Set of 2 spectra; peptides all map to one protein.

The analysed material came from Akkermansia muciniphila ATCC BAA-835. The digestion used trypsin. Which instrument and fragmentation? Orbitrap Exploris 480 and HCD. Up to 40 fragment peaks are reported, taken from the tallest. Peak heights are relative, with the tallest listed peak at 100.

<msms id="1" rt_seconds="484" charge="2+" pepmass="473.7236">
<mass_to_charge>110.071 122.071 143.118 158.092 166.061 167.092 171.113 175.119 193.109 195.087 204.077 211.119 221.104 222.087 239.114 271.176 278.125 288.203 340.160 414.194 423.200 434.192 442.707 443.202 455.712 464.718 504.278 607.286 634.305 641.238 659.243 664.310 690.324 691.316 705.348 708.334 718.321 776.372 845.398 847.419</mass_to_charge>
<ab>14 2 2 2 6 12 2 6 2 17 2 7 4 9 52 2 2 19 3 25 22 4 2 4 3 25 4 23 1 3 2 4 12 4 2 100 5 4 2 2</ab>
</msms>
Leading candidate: THTCSELR
Confidence in the match: firm
Alternatives: none
Fragment annotation: imm(H) (110.07) | y1-NH3 (158.09) | y1 (175.12) | a2 (211.12) | b2-H2O (221.10) | b4++ (222.09) | b2 (239.11) | y2-NH3 (271.18) | y2 (288.20) | b3 (340.16) | y7-H2O++ (414.19) | y7++ (423.20) | p-H2O++ (464.72) | y4 (504.28) | y5 (607.29) | b6-H2O (641.24) | b6 (659.24) | y6-H2O (690.32) | y6 (708.33) | y7 (845.40)

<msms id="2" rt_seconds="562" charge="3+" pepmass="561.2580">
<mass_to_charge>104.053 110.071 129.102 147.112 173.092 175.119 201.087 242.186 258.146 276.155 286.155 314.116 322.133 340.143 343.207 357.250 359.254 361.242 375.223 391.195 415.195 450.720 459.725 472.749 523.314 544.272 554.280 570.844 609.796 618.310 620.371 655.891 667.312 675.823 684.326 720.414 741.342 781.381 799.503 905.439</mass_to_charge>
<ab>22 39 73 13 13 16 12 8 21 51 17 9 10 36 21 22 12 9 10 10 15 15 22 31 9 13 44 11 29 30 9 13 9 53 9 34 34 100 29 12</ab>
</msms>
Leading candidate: EAMDQYGSDKPERR
Confidence in the match: firm
Alternatives: none
Fragment annotation: imm(M) (104.05) | a2 (173.09) | y1 (175.12) | b2 (201.09) | b3-H2O (314.12) | y5++ (343.21) | y8++ (472.75) | y9++ (554.28) | y10-NH3++ (609.80) | y10++ (618.31) | y11-NH3++ (667.31) | y11++ (675.82) | y12++ (741.34)

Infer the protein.
Aspartate--tRNA(Asp/Asn) ligase (aspS, B2UKU7).

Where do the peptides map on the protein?
THTCSELR (6-13), EAMDQYGSDKPERR (284-297).

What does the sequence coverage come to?
22 of 597 amino acid residues (4%).